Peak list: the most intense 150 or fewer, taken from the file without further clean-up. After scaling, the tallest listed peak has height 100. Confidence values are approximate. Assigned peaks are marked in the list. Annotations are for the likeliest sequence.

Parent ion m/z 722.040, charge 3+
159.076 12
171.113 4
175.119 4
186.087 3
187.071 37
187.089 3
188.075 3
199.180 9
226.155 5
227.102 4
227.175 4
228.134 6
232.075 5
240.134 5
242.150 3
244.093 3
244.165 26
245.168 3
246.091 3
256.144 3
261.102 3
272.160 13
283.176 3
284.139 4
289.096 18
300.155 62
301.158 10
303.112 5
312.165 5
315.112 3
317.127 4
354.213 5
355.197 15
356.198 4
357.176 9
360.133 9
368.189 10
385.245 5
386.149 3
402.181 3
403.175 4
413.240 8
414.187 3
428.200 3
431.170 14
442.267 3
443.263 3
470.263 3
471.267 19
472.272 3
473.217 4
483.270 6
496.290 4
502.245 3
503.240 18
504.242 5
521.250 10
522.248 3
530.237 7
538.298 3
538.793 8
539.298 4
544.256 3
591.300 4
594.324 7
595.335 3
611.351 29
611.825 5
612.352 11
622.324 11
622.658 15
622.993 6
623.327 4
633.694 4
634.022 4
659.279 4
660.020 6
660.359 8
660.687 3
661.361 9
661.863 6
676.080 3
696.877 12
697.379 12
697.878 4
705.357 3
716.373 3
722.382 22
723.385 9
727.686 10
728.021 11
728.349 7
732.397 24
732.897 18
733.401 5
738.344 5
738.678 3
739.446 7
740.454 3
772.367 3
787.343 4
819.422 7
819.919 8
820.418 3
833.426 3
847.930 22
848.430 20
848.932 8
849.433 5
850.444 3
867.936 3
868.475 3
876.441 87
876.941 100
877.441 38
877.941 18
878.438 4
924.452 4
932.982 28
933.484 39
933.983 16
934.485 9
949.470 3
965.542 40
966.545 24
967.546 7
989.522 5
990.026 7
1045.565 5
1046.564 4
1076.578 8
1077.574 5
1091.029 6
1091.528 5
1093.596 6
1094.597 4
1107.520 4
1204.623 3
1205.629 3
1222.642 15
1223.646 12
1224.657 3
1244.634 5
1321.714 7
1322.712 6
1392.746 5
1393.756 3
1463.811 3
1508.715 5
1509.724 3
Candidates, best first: unknown

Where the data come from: Proteins were subjected to digestion with trypsin. These are HCD spectra.